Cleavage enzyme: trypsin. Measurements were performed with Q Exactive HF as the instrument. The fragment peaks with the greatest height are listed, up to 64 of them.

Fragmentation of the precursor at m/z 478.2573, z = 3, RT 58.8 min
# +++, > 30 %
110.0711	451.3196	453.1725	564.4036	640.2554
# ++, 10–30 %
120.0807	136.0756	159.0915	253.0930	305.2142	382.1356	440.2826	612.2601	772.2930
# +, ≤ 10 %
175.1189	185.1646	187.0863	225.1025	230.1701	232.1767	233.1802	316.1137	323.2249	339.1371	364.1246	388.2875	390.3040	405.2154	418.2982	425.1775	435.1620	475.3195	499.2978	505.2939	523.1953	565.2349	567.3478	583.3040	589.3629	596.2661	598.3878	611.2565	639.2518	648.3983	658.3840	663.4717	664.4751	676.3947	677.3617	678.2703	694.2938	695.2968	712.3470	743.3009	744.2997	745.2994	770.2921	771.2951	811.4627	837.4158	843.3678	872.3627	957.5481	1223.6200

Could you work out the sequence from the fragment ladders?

Precursor m/z 478.2573, charge 3+, neutral mass 1431.750 Da.

With water plus a proton (19.018) as the starting point, the y ladder from the C-terminus reads:
y1 451.3196: +432.3018 = K(+304.21)
y2 564.4036: +113.0840 = L/I
y3 663.4717: +99.0681 = V
Going from the last y ion to the whole peptide (MH+): 769.29 = a gap of unknown composition

b series, reading in from the N-terminus, initial value a proton (1.007):
b2 253.0930: +252.0857 = maybe D + H; order not shown
b3 382.1356: +129.0426 = E
b4 453.1725: +71.0369 = A
b5 639.2518: +186.0793 = W
b6 770.2921: +131.0403 = M
Final b -> MH+ less water: 644.45 = a gap of unknown composition

From these steps alone: (252.0857 Da)EAWMVLK(+304.21). L = Leu or Ile.

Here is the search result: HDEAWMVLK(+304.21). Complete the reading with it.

Gap 252.0857 -> HD (252.086)
Its calculated mass is 1431.751 Da, and the precursor gives 1431.750.

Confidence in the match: 99%
Identified fragments:
ion	m/z
immonium H	110.0711
immonium W	159.0915
b(2)	253.0930
cleaved tag	305.2142
internal DEA	316.1137
b(3)-H2O	364.1246
b(3)	382.1356
a(4)	425.1775
b(4)-H2O	435.1620
y(1)	451.3196
b(4)	453.1725
y(2)	564.4036
a(5)	611.2565
b(5)	639.2518
y(3)	663.4717
b(6)	770.2921